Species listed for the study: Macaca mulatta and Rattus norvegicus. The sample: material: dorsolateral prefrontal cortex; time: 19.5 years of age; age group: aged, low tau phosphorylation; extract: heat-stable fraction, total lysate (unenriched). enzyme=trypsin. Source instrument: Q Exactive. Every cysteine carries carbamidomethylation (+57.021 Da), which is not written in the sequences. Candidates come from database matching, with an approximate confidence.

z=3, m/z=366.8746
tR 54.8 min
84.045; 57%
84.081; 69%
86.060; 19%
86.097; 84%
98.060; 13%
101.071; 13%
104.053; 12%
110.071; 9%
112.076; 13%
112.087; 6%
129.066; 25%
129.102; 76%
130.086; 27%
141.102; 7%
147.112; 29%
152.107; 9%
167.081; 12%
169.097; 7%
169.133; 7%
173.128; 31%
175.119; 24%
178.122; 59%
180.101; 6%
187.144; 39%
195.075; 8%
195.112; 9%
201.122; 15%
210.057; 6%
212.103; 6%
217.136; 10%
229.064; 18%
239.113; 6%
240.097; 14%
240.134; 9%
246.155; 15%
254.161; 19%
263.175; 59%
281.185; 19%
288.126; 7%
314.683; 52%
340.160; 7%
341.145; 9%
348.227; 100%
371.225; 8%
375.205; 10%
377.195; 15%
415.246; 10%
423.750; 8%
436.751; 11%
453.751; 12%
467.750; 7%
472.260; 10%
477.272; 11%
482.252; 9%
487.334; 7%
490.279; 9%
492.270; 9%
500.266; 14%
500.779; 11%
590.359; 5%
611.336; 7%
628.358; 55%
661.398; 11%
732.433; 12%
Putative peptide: QQTLPRPMK
How sure: very strong, 99%
Mass error: +0.4 ppm; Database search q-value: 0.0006; Measured neutral mass: 1097.602 Da
Peak annotations:
- immonium Q-NH3, 84.045
- immonium K-NH3, 84.081
- immonium L/I, 86.097
- a1, 101.071
- immonium M, 104.053
- immonium R-NH3, 112.087
- y1-H2O, 129.102
- y1-NH3, 130.086
- y1, 147.112
- b2-H2O, 239.113
- b2-NH3, 240.097
- y5++, 314.683
- b3-H2O, 340.160
- b3-NH3, 341.145
- y6++, 371.225
- y3, 375.205
- b8-H2O++, 467.750
- PRPM internal, 482.252
- y5-NH3, 611.336
- y5, 628.358